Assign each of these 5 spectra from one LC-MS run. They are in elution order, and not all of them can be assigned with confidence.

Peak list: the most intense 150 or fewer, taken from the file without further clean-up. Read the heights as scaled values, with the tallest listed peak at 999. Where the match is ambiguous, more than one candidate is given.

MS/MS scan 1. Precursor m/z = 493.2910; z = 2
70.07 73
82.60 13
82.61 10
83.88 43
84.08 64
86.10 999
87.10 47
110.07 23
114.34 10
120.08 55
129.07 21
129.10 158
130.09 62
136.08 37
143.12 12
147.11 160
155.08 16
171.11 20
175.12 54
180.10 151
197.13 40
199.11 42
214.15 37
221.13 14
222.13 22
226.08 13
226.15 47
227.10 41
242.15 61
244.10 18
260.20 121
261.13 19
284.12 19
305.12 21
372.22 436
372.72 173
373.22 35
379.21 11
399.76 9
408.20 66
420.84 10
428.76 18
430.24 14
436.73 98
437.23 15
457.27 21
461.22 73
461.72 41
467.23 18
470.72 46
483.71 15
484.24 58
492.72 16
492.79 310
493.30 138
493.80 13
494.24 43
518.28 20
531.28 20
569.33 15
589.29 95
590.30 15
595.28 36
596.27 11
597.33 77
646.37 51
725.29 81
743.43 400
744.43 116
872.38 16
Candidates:
#1 AGIPKEEIK with an M+1 precursor (99%)
Backbone bonds with an ion: 7 of 8
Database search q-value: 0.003
Neutral mass: 984.567 Da (M+1 peak)
Residues whose order the peaks leave open: none
Annotated peaks: y1 at 147.11 | y2 at 260.20 | y4 at 518.28 | y5 at 646.37 | y6 at 743.43 | y6++ at 372.22 | y7++ at 428.76 | y8++ at 457.27 | b2 at 129.07 | b3 at 242.15 | y1-H2O at 129.10 | y1-NH3 at 130.09 | a3 at 214.15 | precursor++ at 492.79 | internal GI-CO at 143.12 | internal GI at 171.11 | internal PK at 226.15 | internal PKEE at 484.24 | Imm-P at 70.07 | Imm-K-NH3 at 84.08 | Imm-L/I at 86.10 | Imm-L/I M+1 at 87.10 | y6++ M+1 at 372.72 | y6++ M+2 at 373.22 | precursor++ M+1 at 493.30 | precursor++ M+2 at 493.80 | y6 M+1 at 744.43

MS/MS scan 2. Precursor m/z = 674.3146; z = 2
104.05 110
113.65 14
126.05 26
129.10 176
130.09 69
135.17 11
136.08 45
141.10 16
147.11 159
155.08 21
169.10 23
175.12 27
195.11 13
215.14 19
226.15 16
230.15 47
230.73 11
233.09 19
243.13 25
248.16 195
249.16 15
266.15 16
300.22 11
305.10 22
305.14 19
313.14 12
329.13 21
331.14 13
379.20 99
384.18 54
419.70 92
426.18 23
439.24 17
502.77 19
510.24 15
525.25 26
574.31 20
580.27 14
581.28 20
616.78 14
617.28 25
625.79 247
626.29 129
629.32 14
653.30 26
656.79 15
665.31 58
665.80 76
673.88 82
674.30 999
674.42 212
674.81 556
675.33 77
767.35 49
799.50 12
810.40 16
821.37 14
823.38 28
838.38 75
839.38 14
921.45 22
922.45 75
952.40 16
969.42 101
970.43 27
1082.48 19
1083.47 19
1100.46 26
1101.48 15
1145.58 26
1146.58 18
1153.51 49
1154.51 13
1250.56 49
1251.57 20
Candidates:
#1 PPAC(cam)VQNAMMTK (99%)
Mass error: +0.1 ppm
Backbone bonds with an ion: 11 of 11
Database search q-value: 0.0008
Neutral mass: 1346.615 Da
Residues whose order the peaks leave open: none
Annotated peaks: y1 at 147.11 | y2 at 248.16 | y3 at 379.20 | y4 at 510.24 | y5 at 581.28 | y7 at 823.38 | y8 at 922.45 | y9 at 1082.48 | y10 at 1153.51 | y11 at 1250.56 | y11++ at 625.79 | b2 at 195.11 | b3 at 266.15 | b4 at 426.18 | b5 at 525.25 | b6 at 653.30 | b7 at 767.35 | b8 at 838.38 | b9 at 969.42 | b10 at 1100.46 | y1-H2O at 129.10 | y1-NH3 at 130.09 | y2-H2O at 230.15 | y11-H2O++ at 616.78 | y11-NH3++ at 617.28 | b8-NH3 at 821.37 | b9-NH3 at 952.40 | a8 at 810.40 | precursor-H2O++ at 665.31 | precursor-NH3++ at 665.80 | internal PA-CO at 141.10 | internal PA at 169.10 | internal MT at 233.09 | internal PAC(cam) at 329.13 | internal AC(cam)V at 331.14 | Imm-M at 104.05 | y11++ M+1 at 626.29 | b8 M+1 at 839.38 | b9 M+1 at 970.43 | y10 M+1 at 1154.51 | y11 M+1 at 1251.57

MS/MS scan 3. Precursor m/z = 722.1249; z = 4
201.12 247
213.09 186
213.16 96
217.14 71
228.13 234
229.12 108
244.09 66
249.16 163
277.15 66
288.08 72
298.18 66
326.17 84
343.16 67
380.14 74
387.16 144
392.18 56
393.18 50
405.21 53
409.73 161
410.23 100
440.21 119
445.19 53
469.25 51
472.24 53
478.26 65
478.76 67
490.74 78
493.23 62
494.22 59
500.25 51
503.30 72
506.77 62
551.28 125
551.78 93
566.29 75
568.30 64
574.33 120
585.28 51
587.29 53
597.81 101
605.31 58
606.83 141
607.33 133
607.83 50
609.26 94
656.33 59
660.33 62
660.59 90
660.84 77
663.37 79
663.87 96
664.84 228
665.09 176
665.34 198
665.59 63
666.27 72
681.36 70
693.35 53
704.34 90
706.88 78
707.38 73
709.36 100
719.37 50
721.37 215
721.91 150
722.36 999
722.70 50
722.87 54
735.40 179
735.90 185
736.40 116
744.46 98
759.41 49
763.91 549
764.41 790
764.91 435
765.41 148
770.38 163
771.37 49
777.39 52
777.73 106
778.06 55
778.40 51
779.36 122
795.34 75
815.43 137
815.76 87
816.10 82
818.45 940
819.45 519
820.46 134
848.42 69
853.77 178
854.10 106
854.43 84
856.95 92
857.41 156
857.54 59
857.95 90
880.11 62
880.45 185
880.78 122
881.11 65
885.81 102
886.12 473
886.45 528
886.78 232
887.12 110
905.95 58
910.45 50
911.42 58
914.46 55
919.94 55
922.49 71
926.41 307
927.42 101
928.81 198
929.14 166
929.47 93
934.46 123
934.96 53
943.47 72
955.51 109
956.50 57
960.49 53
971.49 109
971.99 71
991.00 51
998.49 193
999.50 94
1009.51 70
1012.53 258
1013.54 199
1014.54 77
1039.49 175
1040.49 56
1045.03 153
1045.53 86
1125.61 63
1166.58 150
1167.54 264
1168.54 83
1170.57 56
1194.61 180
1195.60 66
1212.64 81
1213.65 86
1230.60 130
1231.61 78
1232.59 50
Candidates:
#1 VGAPDLNKFNNWGGSLSIGHPFAATGVR with an M+3 precursor (70%)
#2 VGAPDLNKFNN(deam)WGGSLSIGHPFAATGVR with an M+2 precursor (20%)
Neutral mass: 2884.470 Da (M+3 peak)
Annotated peaks (first sequence): y5 at 503.30 | y6 at 574.33 | y8 at 818.45 | y8++ at 409.73 | y9 at 955.51 | y9++ at 478.26 | y10 at 1012.53 | y10++ at 506.77 | y11 at 1125.61 | y12 at 1212.64 | y12++ at 606.83 | y13++ at 663.37 | y14++ at 706.88 | y15++ at 735.40 | y16++ at 763.91 | y17++ at 856.95 | y22+++ at 777.39 | b3 at 228.13 | b5 at 440.21 | b11 at 1170.57 | b15++ at 779.36 | b22+++ at 770.38 | y9-H2O++ at 469.25 | y17-NH3++ at 848.42 | precursor++++ at 721.37 | internal PDL at 326.17 | internal DLN at 343.16 | y8++ M+1 at 410.23 | y9++ M+1 at 478.76 | y12++ M+1 at 607.33 | y12++ M+2 at 607.83 | y14++ M+1 at 707.38 | y15++ M+1 at 735.90 | y15++ M+2 at 736.40 | y16++ M+1 at 764.41 | y16++ M+2 at 764.91 | y16++ M+3 at 765.41 | y8 M+1 at 819.45 | y8 M+2 at 820.46 | y10 M+1 at 1013.54 | y10 M+2 at 1014.54 | y12 M+1 at 1213.65

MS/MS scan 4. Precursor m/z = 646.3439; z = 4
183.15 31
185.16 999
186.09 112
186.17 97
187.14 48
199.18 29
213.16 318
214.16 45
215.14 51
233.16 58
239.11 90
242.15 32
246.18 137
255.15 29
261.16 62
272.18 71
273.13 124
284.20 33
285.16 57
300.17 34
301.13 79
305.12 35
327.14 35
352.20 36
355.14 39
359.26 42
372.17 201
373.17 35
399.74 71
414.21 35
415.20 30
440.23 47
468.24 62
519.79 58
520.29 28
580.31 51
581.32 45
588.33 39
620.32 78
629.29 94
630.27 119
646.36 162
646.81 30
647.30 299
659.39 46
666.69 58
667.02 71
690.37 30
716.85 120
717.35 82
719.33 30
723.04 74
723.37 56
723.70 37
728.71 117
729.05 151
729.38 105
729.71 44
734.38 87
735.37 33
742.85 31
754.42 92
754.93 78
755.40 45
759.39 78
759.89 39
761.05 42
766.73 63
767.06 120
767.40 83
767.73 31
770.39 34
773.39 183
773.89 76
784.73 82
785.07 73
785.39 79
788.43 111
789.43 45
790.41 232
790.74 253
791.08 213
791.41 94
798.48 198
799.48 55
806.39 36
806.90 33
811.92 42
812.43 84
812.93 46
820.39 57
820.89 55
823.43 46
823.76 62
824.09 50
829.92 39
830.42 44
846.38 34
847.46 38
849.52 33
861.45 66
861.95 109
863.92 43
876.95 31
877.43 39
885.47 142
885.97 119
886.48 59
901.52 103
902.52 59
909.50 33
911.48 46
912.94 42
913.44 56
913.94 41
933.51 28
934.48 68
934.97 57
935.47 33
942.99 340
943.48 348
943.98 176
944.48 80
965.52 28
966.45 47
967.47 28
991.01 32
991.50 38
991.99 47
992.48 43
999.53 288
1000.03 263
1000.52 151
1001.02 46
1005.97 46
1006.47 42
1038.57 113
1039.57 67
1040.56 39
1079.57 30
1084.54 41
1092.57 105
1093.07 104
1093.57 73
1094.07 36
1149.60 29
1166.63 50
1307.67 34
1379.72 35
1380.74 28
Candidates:
#1 LVANWLDFDKNVQHLENWIVK with an M+1 precursor (98%)
Backbone bonds with an ion: 16 of 20
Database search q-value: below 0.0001
Neutral mass: 2581.346 Da (M+1 peak)
Residues whose order the peaks leave open: F8-D9, N11-V12, N17-W18, V20-K21
Annotated peaks: y2 at 246.18 | y3 at 359.26 | y5 at 659.39 | y6 at 788.43 | y7 at 901.52 | y8 at 1038.57 | y8++ at 519.79 | y9 at 1166.63 | y11++ at 690.37 | y12++ at 754.42 | y14++ at 885.47 | y15++ at 942.99 | y16++ at 999.53 | y16+++ at 666.69 | y17++ at 1092.57 | y17+++ at 728.71 | y18++ at 1149.60 | y18+++ at 766.73 | y19+++ at 790.41 | y20+++ at 823.43 | b2 at 213.16 | b3 at 284.20 | b7 at 812.43 | y14-NH3++ at 876.95 | y15-NH3++ at 934.48 | y16-NH3++ at 991.01 | a2 at 185.16 | internal AN at 186.09 | internal NW-CO at 273.13 | internal VAN at 285.16 | internal NW at 301.13 | internal ANW at 372.17 | internal NWL at 414.21 | a2 M+1 at 186.17 | b2 M+1 at 214.16 | internal ANW M+1 at 373.17 | y8++ M+1 at 520.29 | y16+++ M+1 at 667.02 | y17+++ M+1 at 729.05 | y17+++ M+2 at 729.38 | y17+++ M+3 at 729.71 | y12++ M+1 at 754.93 | y18+++ M+1 at 767.06 | y18+++ M+2 at 767.40 | y18+++ M+3 at 767.73 | y19+++ M+1 at 790.74 | y19+++ M+2 at 791.08 | y19+++ M+3 at 791.41 | y20+++ M+1 at 823.76 | y20+++ M+2 at 824.09 | y14++ M+1 at 885.97 | y14++ M+2 at 886.48 | y7 M+1 at 902.52 | y15-NH3++ M+1 at 934.97 | y15-NH3++ M+2 at 935.47 | y15++ M+1 at 943.48 | y15++ M+2 at 943.98 | y15++ M+3 at 944.48 | y16++ M+1 at 1000.03 | y16++ M+2 at 1000.52 | y16++ M+3 at 1001.02 | y8 M+1 at 1039.57 | y17++ M+1 at 1093.07 | y17++ M+2 at 1093.57 | y17++ M+3 at 1094.07

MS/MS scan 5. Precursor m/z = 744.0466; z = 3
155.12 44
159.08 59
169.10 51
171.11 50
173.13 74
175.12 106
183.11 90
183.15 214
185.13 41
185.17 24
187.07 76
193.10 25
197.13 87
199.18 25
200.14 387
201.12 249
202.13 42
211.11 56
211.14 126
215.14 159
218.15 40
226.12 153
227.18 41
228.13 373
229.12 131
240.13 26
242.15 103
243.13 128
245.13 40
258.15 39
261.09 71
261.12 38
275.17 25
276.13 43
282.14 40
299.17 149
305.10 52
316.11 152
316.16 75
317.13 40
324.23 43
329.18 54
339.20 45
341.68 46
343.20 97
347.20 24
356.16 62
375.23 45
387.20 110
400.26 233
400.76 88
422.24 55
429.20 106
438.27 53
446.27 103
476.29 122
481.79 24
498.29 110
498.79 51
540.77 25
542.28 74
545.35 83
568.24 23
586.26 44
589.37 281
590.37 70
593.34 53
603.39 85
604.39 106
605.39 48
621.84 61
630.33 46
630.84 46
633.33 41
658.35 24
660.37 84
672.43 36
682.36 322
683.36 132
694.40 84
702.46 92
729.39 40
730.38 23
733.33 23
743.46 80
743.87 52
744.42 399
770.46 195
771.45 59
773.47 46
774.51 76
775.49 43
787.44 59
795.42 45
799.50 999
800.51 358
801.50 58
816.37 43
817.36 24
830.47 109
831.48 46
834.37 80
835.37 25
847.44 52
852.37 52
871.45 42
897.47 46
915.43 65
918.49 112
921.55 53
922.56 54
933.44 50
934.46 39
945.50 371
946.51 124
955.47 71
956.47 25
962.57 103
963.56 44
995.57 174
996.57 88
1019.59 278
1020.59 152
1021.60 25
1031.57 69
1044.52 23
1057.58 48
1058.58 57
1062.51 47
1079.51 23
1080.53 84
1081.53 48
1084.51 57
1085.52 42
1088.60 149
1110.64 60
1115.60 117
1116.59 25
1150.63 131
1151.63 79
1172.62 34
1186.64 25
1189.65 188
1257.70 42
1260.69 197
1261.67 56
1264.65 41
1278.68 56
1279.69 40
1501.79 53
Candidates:
#1 ELMETFTVQMGYPILTVTR with an M+1 precursor (98%)
Backbone bonds with an ion: 11 of 18
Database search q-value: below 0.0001
Neutral mass: 2229.118 Da (M+1 peak)
Residues whose order the peaks leave open: E1-L2, M3-T7, P13-I14, V17-T18
Annotated peaks: y1 at 175.12 | y3 at 375.23 | y4 at 476.29 | y5 at 589.37 | y7 at 799.50 | y7++ at 400.26 | y8 at 962.57 | y8++ at 481.79 | y9 at 1019.59 | y10 at 1150.63 | y11 at 1278.68 | b2 at 243.13 | b7 at 852.37 | b9 at 1079.51 | y11-H2O at 1260.69 | y11-NH3 at 1261.67 | y11-H2O++ at 630.84 | b3-H2O at 356.16 | b5-H2O at 586.26 | b6-H2O at 733.33 | b7-H2O at 834.37 | b8-H2O at 933.44 | a2 at 215.14 | internal QMG at 317.13 | internal PIL at 324.23 | internal TVQ at 329.18 | y7++ M+1 at 400.76 | y5 M+1 at 590.37 | y7 M+1 at 800.51 | y7 M+2 at 801.50 | b7-H2O M+1 at 835.37 | y9 M+1 at 1020.59 | y9 M+2 at 1021.60 | y10 M+1 at 1151.63 | y11 M+1 at 1279.69

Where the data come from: The sample analysed here came from Psylliodes chrysocephalus. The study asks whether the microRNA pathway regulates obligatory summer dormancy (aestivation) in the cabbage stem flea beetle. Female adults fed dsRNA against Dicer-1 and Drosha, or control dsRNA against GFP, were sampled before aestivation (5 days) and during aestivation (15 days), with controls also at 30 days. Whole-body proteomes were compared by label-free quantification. Experimental condition: material: whole body, adult females (pool of 4). Cleavage enzyme: trypsin. Data were collected with HCD fragmentation on Q Exactive.